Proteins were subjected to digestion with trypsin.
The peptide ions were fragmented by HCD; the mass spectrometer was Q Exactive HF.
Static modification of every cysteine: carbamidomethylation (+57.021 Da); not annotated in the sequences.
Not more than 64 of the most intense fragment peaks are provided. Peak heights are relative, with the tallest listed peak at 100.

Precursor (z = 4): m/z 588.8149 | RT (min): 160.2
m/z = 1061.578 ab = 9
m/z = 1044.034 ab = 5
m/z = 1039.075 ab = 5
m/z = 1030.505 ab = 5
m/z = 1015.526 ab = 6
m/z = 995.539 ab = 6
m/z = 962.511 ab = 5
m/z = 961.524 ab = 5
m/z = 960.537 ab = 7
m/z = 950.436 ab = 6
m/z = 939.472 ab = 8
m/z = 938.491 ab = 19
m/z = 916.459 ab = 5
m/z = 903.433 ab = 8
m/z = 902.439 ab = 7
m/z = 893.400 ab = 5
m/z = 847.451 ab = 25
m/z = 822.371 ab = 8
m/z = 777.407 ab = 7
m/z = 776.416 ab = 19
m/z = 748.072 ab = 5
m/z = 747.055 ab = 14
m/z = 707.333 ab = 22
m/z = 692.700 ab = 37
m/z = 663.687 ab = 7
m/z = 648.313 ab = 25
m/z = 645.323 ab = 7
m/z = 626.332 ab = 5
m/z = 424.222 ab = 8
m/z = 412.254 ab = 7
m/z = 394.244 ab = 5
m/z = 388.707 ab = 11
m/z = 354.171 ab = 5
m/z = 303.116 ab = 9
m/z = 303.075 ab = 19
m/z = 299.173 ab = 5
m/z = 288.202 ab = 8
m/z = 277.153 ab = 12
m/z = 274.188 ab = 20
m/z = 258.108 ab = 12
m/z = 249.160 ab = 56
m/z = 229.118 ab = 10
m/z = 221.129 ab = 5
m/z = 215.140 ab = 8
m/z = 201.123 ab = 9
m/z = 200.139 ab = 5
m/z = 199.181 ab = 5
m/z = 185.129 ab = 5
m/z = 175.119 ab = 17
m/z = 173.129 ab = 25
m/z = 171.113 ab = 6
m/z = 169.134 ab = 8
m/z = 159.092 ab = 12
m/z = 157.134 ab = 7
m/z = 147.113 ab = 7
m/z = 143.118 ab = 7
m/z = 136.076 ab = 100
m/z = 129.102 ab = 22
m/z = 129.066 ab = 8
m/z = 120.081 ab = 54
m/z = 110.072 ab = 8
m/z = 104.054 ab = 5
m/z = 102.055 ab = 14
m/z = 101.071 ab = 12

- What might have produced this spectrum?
    LYSLGNGRWMLTLAKNMEVR (99%)

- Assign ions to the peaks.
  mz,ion
136.08,imm. Y
249.16,a2+
692.70,y18+++
173.13,int(SL-CO)
847.45,y7+
648.31,y5+
274.19,y2+
776.42,y6+
938.49,y16++
175.12,y1+
747.06,y19+++
102.06,imm. E
277.15,b2+
159.09,imm. W
388.71,y6++
229.12,int(EV)
1061.58,y9+
201.12,int(SL)
215.14,int(LT)
424.22,y7++
960.54,y8+
663.69,y17+++
157.13,int(LA-CO)
143.12,int(LG-CO)
171.11,int(LG)
185.13,int(LA)
104.05,imm. M
1030.51,b9-NH3+
200.14,int(AK)
Probably co-isolated: QGLLPLTFADPADYNK, charge 3, m/z 588.31; its peaks: y1+ 147.11, b3+ 299.17, b4+ 412.25, y6+ 707.33, y8+ 893.40